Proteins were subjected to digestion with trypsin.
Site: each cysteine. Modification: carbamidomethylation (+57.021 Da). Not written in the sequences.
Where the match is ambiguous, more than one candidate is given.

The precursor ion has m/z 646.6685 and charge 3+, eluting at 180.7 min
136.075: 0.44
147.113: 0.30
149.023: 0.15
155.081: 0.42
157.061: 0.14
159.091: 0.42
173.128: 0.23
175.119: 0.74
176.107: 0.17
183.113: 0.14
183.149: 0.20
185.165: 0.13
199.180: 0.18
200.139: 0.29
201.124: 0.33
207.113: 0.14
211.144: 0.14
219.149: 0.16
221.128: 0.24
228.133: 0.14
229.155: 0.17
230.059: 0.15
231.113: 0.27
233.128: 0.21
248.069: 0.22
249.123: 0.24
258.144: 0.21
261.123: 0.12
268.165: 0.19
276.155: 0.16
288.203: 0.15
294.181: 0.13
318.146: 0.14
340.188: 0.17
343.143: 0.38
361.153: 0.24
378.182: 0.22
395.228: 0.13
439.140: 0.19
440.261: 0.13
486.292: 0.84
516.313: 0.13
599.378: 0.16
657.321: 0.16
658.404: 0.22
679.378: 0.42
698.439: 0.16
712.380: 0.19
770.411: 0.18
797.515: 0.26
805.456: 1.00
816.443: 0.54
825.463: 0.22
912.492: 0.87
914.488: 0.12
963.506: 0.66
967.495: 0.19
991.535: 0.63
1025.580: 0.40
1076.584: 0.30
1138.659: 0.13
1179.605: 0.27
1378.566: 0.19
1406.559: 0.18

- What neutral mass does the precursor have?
  Subtract 1.00728 from the m/z and multiply the result by 3: 1936.984 Da.

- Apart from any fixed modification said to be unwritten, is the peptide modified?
  The answer is no.

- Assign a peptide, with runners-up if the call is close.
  {"CSLIAGPYLFHYLLDR": "99%"}

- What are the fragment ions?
  136.075: imm. Y
175.119: y1
230.059: b2-H2O
248.069: b2
318.146: internal GPY
340.188: y5^2
343.143: b3-H2O
361.153: b3
516.313: y4
679.378: y5
816.443: y6
963.506: y7
1076.584: y8

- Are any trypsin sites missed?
  Zero missed sites.